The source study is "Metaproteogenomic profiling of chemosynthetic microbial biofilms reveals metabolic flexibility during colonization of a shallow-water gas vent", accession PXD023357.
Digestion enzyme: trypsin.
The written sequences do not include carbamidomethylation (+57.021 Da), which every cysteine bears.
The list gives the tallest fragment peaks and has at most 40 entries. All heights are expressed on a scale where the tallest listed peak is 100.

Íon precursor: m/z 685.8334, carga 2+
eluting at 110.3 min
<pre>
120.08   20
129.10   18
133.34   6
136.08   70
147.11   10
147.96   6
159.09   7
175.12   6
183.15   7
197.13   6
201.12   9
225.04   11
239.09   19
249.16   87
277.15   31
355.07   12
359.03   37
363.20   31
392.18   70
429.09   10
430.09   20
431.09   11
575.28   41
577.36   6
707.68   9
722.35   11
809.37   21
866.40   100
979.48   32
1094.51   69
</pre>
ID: YIDIGSFPDTSR (99%)
Modified residues: none
Elemental formula: C61H91N15O21
Monoisotopic mass: 1369.6514 Da
Mass error: +0.6 ppm
Share of listed intensity explained: 74%
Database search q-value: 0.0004
Observed mass: 1369.652 Da
Interpreted peaks: {"120.08": "imm F", "136.08": "imm Y", "175.12": "y1", "249.16": "a2", "277.15": "b2", "363.20": "y3", "392.18": "b3", "575.28": "y5", "722.35": "y6", "809.37": "y7", "866.40": "y8", "979.48": "y9", "1094.51": "y10"}